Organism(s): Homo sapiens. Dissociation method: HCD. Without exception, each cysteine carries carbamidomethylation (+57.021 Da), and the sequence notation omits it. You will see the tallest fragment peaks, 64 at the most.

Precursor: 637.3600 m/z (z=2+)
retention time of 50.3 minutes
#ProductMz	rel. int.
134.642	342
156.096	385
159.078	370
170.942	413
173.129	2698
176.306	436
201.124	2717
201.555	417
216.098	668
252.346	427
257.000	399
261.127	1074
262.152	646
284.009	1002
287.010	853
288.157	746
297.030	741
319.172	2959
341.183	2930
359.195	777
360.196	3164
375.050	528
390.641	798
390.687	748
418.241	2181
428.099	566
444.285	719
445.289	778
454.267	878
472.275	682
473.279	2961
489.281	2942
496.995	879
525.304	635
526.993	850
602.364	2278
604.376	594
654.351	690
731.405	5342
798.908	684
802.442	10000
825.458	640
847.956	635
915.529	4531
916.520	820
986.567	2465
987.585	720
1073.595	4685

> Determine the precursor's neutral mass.
A neutral mass of 1272.705 Da follows from (m/z − 1.00728) × 2.

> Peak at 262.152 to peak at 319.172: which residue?
Gap 57.020: glycine (G), residue mass 57.021.

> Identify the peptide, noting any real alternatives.
SLSALAELAVGSR, 0.99

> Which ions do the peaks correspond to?
262.152,y2 +SR
319.172,y3 +G
418.241,y4 +V
489.281,y5 +A
602.364,y6 +L
731.405,y7 +E
802.442,y8 +A
915.529,y9 +L
986.567,y10 +A
1073.595,y11 +S
201.124,b2 +SL
288.157,b3 +S
359.195,b4 +A
472.275,b5 +L
341.183,b4-H2O
454.267,b5-H2O
525.304,b6-H2O
654.351,b7-H2O
173.129,a2
444.285,a5
159.078,SA internal

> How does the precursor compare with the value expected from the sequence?
Referenced to the computed m/z of 637.3592, the error is +1.3 ppm.